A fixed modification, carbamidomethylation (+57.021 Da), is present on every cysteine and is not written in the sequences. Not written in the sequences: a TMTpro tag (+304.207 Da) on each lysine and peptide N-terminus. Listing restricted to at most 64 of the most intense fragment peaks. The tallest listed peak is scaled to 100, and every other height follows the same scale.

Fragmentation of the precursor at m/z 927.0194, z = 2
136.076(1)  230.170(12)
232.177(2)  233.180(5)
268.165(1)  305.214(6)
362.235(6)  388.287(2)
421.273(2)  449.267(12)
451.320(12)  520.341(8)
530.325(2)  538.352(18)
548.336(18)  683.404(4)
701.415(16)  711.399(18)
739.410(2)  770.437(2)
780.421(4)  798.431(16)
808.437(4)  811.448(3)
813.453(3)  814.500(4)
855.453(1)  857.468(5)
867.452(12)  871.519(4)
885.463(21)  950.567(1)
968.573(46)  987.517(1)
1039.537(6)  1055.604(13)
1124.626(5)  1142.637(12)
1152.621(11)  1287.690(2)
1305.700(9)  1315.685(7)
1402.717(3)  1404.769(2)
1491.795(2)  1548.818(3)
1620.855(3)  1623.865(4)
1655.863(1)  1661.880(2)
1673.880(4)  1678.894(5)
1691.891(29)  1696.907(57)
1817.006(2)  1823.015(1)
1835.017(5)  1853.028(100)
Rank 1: GSVYSSPGLYSK (confident, 99%)
Precursor error: +0.8 ppm | Cleavages seen: 11 of 11 | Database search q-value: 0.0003 | Measured neutral mass: 1852.024 Da | Stretches of unproven order: none
Interpreted peaks: 451.320 y1; 538.352 y2; 701.415 y3; 814.500 y4; 871.519 y5; 968.573 y6; 1055.604 y7; 1142.637 y8; 1305.700 y9; 1404.769 y10; 1491.795 y11; 362.235 b1; 449.267 b2; 548.336 b3; 711.399 b4; 798.431 b5; 885.463 b6; 1039.537 b8; 1152.621 b9; 1315.685 b10; 1402.717 b11; 683.404 y3-H2O; 950.567 y6-H2O; 1124.626 y8-H2O; 1287.690 y9-H2O; 530.325 b3-H2O; 780.421 b5-H2O; 867.452 b6-H2O; 421.273 a2; 520.341 a3; 770.437 a5; 857.468 a6; 1853.028 precursor; 268.165 internal PGL; 136.076 Y immonium; 305.214 tag ion

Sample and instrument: organism=Python bivittatus. Recorded for this sample: material: heart ventricle tissue; mixed: pooled feeding timepoints (TMT multiplex). Digestion of the proteins employed trypsin. Spectrometer: Q Exactive HF-X. Peaks come from MaxQuant's processed lists, in which most multiply charged fragments are given as 1+.